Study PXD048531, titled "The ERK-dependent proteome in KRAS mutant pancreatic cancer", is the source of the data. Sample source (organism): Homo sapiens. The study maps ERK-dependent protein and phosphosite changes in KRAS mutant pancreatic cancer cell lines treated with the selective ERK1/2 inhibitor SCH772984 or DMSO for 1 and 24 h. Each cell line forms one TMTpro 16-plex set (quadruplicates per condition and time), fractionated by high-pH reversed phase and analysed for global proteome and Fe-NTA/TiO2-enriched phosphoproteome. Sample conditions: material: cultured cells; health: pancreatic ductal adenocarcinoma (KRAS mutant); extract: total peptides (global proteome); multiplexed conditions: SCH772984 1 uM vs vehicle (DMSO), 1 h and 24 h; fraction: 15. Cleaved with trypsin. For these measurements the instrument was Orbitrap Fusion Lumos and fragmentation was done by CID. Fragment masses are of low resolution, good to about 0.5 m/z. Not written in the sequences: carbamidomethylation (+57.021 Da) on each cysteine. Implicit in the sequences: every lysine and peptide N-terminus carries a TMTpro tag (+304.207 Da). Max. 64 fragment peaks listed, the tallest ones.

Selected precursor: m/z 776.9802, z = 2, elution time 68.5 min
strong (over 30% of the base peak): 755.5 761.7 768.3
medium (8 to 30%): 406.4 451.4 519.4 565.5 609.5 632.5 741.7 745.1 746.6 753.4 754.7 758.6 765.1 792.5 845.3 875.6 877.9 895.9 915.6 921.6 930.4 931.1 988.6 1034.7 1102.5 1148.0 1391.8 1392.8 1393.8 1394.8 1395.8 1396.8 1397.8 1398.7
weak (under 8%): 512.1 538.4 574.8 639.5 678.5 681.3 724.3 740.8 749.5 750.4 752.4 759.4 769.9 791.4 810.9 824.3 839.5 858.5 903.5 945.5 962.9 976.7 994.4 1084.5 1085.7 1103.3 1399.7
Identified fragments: y1 (451.4), y2 (565.5), y3 (678.5), y4 (792.5), y5 (921.6), y6 (1034.7), b1 (406.4), b2 (519.4), b3 (632.5), b5 (875.6), b6 (988.6), b7 (1102.5), y5-H2O (903.5), b5-NH3 (858.5), b7-NH3 (1085.7), precursor-H2O^2 (768.3)
Suggested sequence: TLIENLNK
Estimated confidence: almost certain, 99%
Calculated monoisotopic mass: 1551.9481 Da
Bond coverage: 7 of 7
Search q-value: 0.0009
Protein: ER degradation-enhancing alpha-mannosidase-like protein 3 (EDEM3, Q9BZQ6)
Protein positions: 428-435